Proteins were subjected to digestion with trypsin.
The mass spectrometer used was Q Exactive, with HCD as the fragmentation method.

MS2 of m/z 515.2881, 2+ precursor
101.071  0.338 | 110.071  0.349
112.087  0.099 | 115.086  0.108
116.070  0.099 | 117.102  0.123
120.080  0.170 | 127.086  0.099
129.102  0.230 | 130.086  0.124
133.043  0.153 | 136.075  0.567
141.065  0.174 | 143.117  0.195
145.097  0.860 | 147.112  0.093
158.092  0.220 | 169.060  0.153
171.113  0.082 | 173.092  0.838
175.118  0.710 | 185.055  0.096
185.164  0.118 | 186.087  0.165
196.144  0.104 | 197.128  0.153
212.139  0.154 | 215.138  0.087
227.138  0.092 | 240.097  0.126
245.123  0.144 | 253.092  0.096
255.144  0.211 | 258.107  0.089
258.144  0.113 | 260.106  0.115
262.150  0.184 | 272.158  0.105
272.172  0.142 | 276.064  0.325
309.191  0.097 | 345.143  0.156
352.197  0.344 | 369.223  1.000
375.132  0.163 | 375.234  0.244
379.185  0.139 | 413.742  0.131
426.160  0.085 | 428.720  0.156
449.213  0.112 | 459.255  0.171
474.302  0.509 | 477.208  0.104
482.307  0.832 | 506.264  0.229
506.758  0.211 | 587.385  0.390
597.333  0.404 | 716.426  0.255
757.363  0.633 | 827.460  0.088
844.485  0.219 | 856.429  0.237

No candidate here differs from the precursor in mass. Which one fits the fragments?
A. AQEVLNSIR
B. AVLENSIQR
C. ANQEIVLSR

C fits best. Matching the b and y ions to the spectrum gives 2 for A, 2 for B and 8 for C.

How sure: confident
Identified fragments: imm(Q) (101.071), imm(R-NH3) (112.087), a2 (158.092), b2-NH3 (169.060), y1 (175.118), b2 (186.087), y2-NH3 (245.123), y2 (262.150), y3 (375.234), y7-H2O++ (413.742), b4-NH3 (426.160), y4 (474.302), y5 (587.385), y6 (716.426), y7-NH3 (827.460), y7 (844.485)
Further peaks fit a co-eluting peptide: TAVC(+57.02)DIPPR [z=2] - b2 (173.092), b3 (272.158), y2 (272.172), y3 (369.223), y4 (482.307), y5 (597.333), y6 (757.363), y7 (856.429)